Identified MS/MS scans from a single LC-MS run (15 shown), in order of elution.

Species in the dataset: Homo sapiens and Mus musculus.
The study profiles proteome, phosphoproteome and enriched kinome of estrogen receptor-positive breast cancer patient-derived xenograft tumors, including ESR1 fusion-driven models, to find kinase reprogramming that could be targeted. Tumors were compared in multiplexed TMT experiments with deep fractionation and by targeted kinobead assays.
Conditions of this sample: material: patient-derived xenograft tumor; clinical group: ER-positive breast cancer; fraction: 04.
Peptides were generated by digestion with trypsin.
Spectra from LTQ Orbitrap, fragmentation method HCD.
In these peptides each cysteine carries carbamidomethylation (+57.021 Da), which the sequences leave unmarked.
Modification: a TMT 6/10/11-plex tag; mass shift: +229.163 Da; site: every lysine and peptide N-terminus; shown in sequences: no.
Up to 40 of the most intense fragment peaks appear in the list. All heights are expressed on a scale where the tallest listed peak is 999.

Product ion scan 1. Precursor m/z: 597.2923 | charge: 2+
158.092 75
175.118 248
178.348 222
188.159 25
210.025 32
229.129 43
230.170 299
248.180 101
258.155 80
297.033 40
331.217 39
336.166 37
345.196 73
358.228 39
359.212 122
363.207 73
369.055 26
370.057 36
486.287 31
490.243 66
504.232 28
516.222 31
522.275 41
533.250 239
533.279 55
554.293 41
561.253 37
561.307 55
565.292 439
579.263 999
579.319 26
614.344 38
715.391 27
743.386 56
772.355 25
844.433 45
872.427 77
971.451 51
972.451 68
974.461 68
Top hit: QQQEEM(ox)R (90%)
Modifications: oxidation on M6
Formula: C44[13C]4H81N14[15N]O18S
Neutral mass: 1192.570 Da
Ions assigned: parent-64(2+) (565.292), cleaved tag (230.170), y1 (175.118), y2-64 (258.155), b5 (872.427), y1-17 (158.092), b4 (743.386), a5 (844.433), b1 (358.228), b3 (614.344), b2 (486.287), a4 (715.391), y6-64 (772.355)

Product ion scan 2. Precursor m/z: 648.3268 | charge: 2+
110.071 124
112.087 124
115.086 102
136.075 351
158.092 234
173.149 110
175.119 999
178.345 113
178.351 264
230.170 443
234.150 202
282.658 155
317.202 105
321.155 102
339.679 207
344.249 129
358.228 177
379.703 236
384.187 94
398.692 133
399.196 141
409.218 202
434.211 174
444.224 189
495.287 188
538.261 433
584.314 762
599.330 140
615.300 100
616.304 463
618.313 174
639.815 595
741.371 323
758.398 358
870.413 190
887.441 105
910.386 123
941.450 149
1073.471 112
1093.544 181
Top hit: REQDEAYR (99%)
Modifications: only the fixed ones
Formula: C51[13C]4H87N16[15N]O19
Neutral mass: 1294.639 Da
Ions assigned: y1 (175.119), parent-17(2+) (639.815), cleaved tag (230.170), y4 (538.261), b4 (758.398), immonium Y (136.075), b4-17 (741.371), b4(2+) (379.703), y1-17 (158.092), y3 (409.218), b5-17 (870.413), b5(2+) (444.224), b6-17 (941.450), immonium R-17 (112.087), y7 (910.386), b5 (887.441), y2-17 (321.155)

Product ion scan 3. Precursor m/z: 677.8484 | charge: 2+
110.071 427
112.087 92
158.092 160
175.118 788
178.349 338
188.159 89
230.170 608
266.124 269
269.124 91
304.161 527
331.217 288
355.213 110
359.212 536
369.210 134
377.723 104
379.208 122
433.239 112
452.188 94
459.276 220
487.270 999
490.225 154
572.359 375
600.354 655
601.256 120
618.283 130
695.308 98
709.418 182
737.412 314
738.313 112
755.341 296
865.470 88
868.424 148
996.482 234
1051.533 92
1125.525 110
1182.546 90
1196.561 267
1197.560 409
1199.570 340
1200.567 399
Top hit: EQIHQGEER (99%)
Modifications: only the fixed ones
Formula: C53[13C]4H92N17[15N]O20
Neutral mass: 1353.682 Da
Ions assigned: b2 (487.270), y1 (175.118), b3 (600.354), cleaved tag (230.170), b1 (359.212), y2 (304.161), immonium H (110.071), a3 (572.359), b4 (737.412), y6 (755.341), a1 (331.217), int HQ (266.124), y8 (996.482), a2 (459.276), a4 (709.418), y1-17 (158.092), y4 (490.225), y7 (868.424), b4(2+) (369.210), y5 (618.283), int QIH (379.208), y5-17 (601.256), b5(2+) (433.239), y6-17 (738.313), int HQGE (452.188), b7 (1051.533), immonium R-17 (112.087), b5 (865.470)

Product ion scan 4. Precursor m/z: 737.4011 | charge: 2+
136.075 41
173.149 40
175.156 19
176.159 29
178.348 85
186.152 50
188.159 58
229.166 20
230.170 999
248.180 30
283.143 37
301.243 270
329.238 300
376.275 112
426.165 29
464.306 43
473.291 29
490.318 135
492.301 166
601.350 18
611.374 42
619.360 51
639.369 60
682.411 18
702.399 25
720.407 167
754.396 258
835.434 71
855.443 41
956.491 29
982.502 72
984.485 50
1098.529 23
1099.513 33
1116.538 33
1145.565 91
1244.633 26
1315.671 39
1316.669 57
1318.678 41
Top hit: VYFDTENK (99%)
Modifications: only the fixed ones
Formula: C62[13C]8H106N12[15N]2O20
Neutral mass: 1472.788 Da
Ions assigned: cleaved tag (230.170), b1 (329.238), a1 (301.243), b4 (754.396), y4 (720.407), b2 (492.301), y2 (490.318), y1 (376.275), y7 (1145.565), y6 (982.502), y5 (835.434), b3 (639.369), y3 (619.360), b6 (984.485), a2 (464.306), a3 (611.374), b5 (855.443), immonium Y (136.075), a6 (956.491), y2-17 (473.291), int YFD (426.165), y4-18 (702.399), b7 (1098.529), y3-18 (601.350)

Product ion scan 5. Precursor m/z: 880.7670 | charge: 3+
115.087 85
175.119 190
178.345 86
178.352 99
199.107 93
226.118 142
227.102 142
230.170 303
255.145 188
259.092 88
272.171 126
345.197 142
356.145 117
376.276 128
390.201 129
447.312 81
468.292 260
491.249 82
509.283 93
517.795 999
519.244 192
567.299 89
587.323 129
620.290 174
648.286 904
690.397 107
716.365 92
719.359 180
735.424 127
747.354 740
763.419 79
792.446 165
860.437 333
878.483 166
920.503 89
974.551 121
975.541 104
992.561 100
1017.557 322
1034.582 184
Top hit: CEEVIPEEEFDPQNARPVPR (90%)
Modifications: only the fixed ones
Formula: C111[13C]4H179N30[15N]O38S
Neutral mass: 2639.279 Da
Ions assigned: y9(2+) (517.795), b3 (648.286), b4 (747.354), b5 (860.437), y9-17 (1017.557), cleaved tag (230.170), y4 (468.292), b2 (519.244), y1 (175.119), y2-17 (255.145), y9 (1034.582), a4 (719.359), a3 (620.290), y7-17 (792.446), int PE (227.102), int PQ (226.118), b1 (390.201), y2 (272.171), int PEE (356.145), int PE-28 (199.107), y9-17(2+) (509.283), int PQNAR (567.299), y8-17 (920.503), int EE (259.092), a2 (491.249)

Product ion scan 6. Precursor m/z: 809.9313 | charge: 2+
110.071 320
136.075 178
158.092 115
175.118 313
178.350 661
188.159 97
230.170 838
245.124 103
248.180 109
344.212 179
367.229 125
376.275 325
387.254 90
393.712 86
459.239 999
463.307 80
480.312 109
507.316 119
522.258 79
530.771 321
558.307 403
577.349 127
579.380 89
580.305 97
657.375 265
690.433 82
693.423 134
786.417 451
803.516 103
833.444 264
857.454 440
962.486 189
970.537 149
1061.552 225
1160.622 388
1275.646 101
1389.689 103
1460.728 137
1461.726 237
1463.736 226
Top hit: NDVVEALTGSAASR (99%)
Modifications: only the fixed ones
Formula: C64[13C]4H116N19[15N]O25
Neutral mass: 1617.848 Da
Ions assigned: b2 (459.239), cleaved tag (230.170), b5 (786.417), b6 (857.454), b3 (558.307), y12 (1160.622), y1 (175.118), b4 (657.375), y9 (833.444), y11 (1061.552), y10 (962.486), b1 (344.212), b7 (970.537), y1-17 (158.092), y2-17 (245.124), y13 (1275.646)

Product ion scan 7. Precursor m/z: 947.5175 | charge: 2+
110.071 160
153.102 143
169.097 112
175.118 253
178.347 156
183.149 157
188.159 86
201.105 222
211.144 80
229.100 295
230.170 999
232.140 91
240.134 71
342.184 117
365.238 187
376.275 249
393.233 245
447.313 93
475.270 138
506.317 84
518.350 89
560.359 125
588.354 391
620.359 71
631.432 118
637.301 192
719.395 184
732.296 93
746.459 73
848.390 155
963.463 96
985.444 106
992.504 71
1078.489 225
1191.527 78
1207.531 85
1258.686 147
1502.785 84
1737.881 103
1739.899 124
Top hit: YLNENQLSQLSVTR (90%)
Modifications: only the fixed ones
Formula: C79[13C]4H137N22[15N]O27
Neutral mass: 1893.020 Da
Ions assigned: cleaved tag (230.170), y1 (175.118), b1 (393.233), a1 (365.238), b11-17 (1502.785), b2 (506.317), b3 (620.359)

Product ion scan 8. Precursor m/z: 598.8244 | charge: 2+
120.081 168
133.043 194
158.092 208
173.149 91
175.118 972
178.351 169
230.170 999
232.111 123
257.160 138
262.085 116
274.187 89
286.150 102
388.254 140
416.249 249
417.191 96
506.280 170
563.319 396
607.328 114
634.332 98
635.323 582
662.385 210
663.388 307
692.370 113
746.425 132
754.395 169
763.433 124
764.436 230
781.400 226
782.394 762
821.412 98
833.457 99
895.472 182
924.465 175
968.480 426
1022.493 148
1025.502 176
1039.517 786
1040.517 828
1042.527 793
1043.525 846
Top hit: WFVTCVR (99%)
Modifications: only the fixed ones
Formula: C53[13C]4H86N13[15N]O12S
Neutral mass: 1195.634 Da
Ions assigned: cleaved tag (230.170), y1 (175.118), b2 (563.319), b1 (416.249), y6 (781.400), b3 (662.385), y1-17 (158.092), immonium C(cam) (133.043), immonium F (120.081), a1 (388.254), y2-17 (257.160), b4 (763.433), y5 (634.332), y3-17 (417.191), y2 (274.187)
Probably co-isolated: FEEFLQR (2+, m/z 599.33): b2 (506.280), b3 (635.323), y5 (692.370), b4 (782.394), y6 (821.412), b5 (895.472)

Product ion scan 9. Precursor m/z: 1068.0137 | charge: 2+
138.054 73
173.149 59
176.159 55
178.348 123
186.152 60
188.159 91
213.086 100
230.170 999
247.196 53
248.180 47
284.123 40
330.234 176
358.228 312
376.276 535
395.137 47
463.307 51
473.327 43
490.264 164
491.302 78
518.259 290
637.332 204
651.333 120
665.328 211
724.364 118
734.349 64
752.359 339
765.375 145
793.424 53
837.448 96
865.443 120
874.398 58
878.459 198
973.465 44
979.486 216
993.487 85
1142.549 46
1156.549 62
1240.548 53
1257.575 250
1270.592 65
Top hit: QCFSLNYDLNCDK (99%)
Modifications: only the fixed ones
Formula: C86[13C]8H145N21[15N]2O29S2
Neutral mass: 2134.013 Da
Ions assigned: cleaved tag (230.170), y1 (376.276), b4 (752.359), b1 (358.228), b2 (518.259), b8 (1257.575), b6 (979.486), b3 (665.328), a3 (637.332), y5 (878.459), a1 (330.234), a2 (490.264), y4 (765.375), y3 (651.333), b5 (865.443), a4 (724.364), a5 (837.448), y6 (993.487), y2 (491.302), y8 (1270.592), b4-18 (734.349), y7 (1156.549), b8-17 (1240.548), int CFS (395.137), b7 (1142.549)

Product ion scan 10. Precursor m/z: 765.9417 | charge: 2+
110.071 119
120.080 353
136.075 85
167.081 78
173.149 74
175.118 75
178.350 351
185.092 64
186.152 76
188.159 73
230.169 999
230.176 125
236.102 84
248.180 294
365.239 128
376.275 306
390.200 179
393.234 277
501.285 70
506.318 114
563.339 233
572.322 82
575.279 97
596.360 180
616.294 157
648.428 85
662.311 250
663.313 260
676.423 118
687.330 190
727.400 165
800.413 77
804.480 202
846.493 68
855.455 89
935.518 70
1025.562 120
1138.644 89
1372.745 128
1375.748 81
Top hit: YLGLQMGYK (99%)
Modifications: only the fixed ones
Formula: C66[13C]8H117N13[15N]2O17S
Neutral mass: 1529.869 Da
Ions assigned: cleaved tag (230.169), y1 (376.275), b1 (393.234), b3 (563.339), b5 (804.480), y3 (596.360), y4 (727.400), a1 (365.239), y7 (1025.562), b4 (676.423), b2 (506.318), y8 (1138.644), y5 (855.455), immonium Y (136.075), a4 (648.428), b6 (935.518)

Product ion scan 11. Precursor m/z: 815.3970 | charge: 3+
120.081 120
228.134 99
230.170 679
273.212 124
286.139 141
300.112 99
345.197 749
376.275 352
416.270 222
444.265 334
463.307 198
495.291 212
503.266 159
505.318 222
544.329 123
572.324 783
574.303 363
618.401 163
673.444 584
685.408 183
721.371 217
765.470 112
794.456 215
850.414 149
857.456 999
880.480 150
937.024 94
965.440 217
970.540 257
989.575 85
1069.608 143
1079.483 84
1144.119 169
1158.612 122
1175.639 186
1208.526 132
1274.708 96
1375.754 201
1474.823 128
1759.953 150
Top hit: DSAAFEDNEVQDEFLEK (99%)
Modifications: only the fixed ones
Formula: C101[13C]8H164N22[15N]2O39
Neutral mass: 2443.169 Da
Ions assigned: b1 (345.197), cleaved tag (230.170), b4 (574.303), y1 (376.275), y2 (505.318), b5 (721.371), b7 (965.440), y3 (618.401), b3 (503.266), b6 (850.414), b9 (1208.526), immonium F (120.081), y4 (765.470), b8 (1079.483)
Probably co-isolated: DVQIGDIVTVGECRPLSK (3+, m/z 815.46): b2 (444.265), y2 (463.307), b3 (572.324), y4 (673.444), b4 (685.408), b6 (857.456), b7 (970.540), y6 (989.575), b8 (1069.608), y8 (1175.639), y9 (1274.708), y10 (1375.754), y11 (1474.823), y14 (1759.953)

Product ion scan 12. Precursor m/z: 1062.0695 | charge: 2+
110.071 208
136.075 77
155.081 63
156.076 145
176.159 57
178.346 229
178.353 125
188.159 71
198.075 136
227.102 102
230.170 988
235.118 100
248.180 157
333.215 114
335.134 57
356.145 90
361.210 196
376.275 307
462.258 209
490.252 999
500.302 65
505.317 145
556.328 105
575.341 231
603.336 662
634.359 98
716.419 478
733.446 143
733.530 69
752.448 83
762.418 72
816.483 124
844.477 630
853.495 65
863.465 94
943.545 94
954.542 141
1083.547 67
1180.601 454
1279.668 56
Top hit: MEIIQVPGYTQEEK (99%)
Modifications: only the fixed ones
Formula: C89[13C]8H157N19[15N]2O29S
Neutral mass: 2122.124 Da
Ions assigned: b2 (490.252), cleaved tag (230.170), b3 (603.336), b5 (844.477), b4 (716.419), y8 (1180.601), y1 (376.275), a3 (575.341), a2 (462.258), b1 (361.210), y2 (505.317), a5 (816.483), a1 (333.215), y3 (634.359), y5 (863.465), b6 (943.545), immonium Y (136.075), y4 (762.418), y7 (1083.547), int PG (155.081), y9 (1279.668)

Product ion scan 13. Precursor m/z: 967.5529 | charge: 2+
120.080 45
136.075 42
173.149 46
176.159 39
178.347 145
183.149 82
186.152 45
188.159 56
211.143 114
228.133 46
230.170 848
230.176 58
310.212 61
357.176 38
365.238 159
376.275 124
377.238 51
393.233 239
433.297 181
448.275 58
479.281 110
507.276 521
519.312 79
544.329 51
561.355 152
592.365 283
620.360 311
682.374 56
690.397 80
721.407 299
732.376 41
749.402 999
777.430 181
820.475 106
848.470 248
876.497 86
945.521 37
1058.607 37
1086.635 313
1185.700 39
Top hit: YNLEVPLVSEQGK (99%)
Modifications: only the fixed ones
Formula: C82[13C]8H146N18[15N]2O26
Neutral mass: 1933.091 Da
Ions assigned: b4 (749.402), cleaved tag (230.170), b2 (507.276), y8 (1086.635), b3 (620.360), a4 (721.407), a3 (592.365), b5 (848.470), b1 (393.233), y2 (433.297), y5 (777.430), a1 (365.238), y3 (561.355), y1 (376.275), int PL (211.143), a2 (479.281), a5 (820.475), y6 (876.497), int PL-28 (183.149), y4 (690.397), int VPL (310.212), y3-17 (544.329), int NL (228.133), immonium Y (136.075), b4-17 (732.376), y9 (1185.700), int NLE (357.176), b7 (1058.607), b6 (945.521)

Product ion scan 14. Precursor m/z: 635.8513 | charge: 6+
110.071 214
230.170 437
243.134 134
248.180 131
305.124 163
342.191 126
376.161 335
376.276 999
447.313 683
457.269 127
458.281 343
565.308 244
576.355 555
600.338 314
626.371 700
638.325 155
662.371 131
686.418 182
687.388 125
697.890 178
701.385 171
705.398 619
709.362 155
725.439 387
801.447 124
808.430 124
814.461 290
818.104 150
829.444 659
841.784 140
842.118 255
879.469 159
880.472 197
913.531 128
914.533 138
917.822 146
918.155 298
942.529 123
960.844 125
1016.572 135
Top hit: VEPAVPGHHGLALGNSALHHLDALDQLLEEAK (90%)
Modifications: only the fixed ones
Formula: C164[13C]8H275N45[15N]2O50
Neutral mass: 3809.064 Da
Ions assigned: y1 (376.276), b4 (626.371), y2 (447.313), y4 (705.398), y3 (576.355), cleaved tag (230.170), b5 (725.439), b2 (458.281), b25(3+) iso1 (918.155), b23(3+) iso1 (842.118), immonium H (110.071), b12(2+) (697.890), b22(3+) (818.104), b25(3+) (917.822), b23(3+) (841.784), y6-17 (914.533), b8 (1016.572), int LE (243.134), b11(2+) (662.371), y4-18 (687.388)

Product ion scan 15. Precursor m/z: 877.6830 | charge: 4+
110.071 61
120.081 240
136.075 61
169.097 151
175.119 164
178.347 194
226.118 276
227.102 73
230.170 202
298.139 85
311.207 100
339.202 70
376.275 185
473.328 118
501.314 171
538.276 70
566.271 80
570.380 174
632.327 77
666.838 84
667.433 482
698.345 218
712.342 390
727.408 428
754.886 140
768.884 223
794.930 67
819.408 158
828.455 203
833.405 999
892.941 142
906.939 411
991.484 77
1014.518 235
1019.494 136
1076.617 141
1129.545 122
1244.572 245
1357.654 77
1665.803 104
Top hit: QFRPPMGGYCIEFPAGLIDDGETPEAAALR (90%)
Modifications: only the fixed ones
Formula: C153[13C]4H240N39[15N]O47S2
Neutral mass: 3506.703 Da
Ions assigned: b12(2+) (833.405), y7 (727.408), b13(2+) (906.939), b10(2+) (712.342), int PAG (226.118), y12 (1244.572), immonium F (120.081), y10 (1014.518), b11(2+) (768.884), y8 (828.455), cleaved tag (230.170), y5 (501.314), y1 (175.119), int PA (169.097), b16(2+) (1019.494), y11 (1129.545), b12 (1665.803), int PEA (298.139), b9(2+) (632.327), y13 (1357.654), int PE (227.102), int PAGL (339.202), immonium Y (136.075)